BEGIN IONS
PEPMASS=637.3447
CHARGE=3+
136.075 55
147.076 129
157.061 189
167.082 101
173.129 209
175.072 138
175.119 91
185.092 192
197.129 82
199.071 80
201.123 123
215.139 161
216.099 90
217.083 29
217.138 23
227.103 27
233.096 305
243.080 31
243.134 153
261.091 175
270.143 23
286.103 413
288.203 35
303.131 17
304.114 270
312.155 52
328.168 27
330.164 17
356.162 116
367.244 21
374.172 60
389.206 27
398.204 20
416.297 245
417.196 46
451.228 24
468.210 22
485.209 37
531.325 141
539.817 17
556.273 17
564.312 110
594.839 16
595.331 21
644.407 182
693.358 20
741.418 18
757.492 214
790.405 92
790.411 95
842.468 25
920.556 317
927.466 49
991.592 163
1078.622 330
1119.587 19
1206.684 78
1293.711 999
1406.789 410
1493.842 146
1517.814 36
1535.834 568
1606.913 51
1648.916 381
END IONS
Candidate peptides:
1. SSEISLSQSAYIIDLRK (prob. 0.99)
Mods: none; Chemical formula: C83H140N22O29; Calculated mass: 1909.0157 Da; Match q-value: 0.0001; Source protein: Uncharacterized protein (NVIE_025170, A0A060HTJ9); Residues: 46-62; Protein's organism: Nitrososphaera viennensis
Labelled peaks: y11 (1293.71), b3-H2O (286.10), y12 (1406.79), y9 (1078.62), y7 (920.56), b3 (304.11), y3 (416.30), y6 (757.49), internal IS-CO (173.13), b2-H2O (157.06), y5 (644.41), y8 (991.59), internal EI-CO (215.14), internal EI (243.13), y13 (1493.84), y4 (531.33), b2 (175.07), a2 (147.08), internal IS (201.12), internal SQ (216.10), internal SE-H2O (199.07), y10 (1206.68), imm. Y (136.08), internal SEI-H2O (312.16), y14 (1606.91), b4 (417.20), internal SE (217.08), a4 (389.21), y10-NH3 2+ (595.33), internal SEI (330.16), internal SQS (303.13), y9 2+ (539.82), y10-H2O 2+ (594.84)

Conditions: Sampled organism(s): Nitrososphaera viennensis EN76. The sample: strain: EN76; material: cells; treatment: copper limitation (TETA chelator); time: 13 days; extract: TRIzol protein extract. Proteins were digested with trypsin. What were the spectra measured on? Q Exactive Plus. Processing: isotope clusters collapsed and converted to charge 1; other peaks left as measured.